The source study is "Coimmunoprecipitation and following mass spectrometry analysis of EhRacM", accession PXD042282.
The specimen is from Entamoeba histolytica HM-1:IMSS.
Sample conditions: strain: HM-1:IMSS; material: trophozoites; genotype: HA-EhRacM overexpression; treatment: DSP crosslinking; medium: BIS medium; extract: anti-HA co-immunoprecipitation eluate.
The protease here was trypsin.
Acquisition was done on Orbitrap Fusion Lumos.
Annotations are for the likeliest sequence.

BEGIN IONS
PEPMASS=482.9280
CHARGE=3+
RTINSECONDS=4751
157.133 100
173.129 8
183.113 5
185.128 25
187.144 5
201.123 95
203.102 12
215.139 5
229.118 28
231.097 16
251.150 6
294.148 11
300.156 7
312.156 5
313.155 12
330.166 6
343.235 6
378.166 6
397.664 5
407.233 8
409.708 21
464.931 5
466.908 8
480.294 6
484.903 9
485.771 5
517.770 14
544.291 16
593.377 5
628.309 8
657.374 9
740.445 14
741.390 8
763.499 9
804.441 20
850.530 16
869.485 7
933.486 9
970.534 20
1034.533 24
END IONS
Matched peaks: 294.148 = y2+ +M(ox)K, 407.233 = y3+ +L, 544.291 = y4+ +H, 657.374 = y5+ +L, 804.441 = y6+ +F, 933.486 = y7+ +E, 1034.533 = y8+ +T, 517.770 = y8++, 185.128 = b2+ +AL, 300.156 = b3+ +D, 343.235 = y3-CH4SO+, 480.294 = y4-CH4SO+, 593.377 = y5-CH4SO+, 740.445 = y6-CH4SO+, 869.485 = y7-CH4SO+, 970.534 = y8-CH4SO+, 485.771 = y8-CH4SO++, 157.133 = a2+, 187.144 = internal IT-CO, 201.123 = internal LD-CO, 203.102 = internal TE-CO, 215.139 = internal IT, 229.118 = internal LD, 231.097 = internal TE, 251.150 = internal LH, 312.156 = internal DIT-H2O, 330.166 = internal DIT, 378.166 = internal TEF
Match: ALDITEFLHLM(ox)K
Certainty: secure
Matched intensity: 81%
Source protein: EF-hand calcium-binding domain containing protein (EHI_148810, B1N2G5)
Neutral mass: 1445.762 Da
Order taken from the database: A1-L2, M11-K12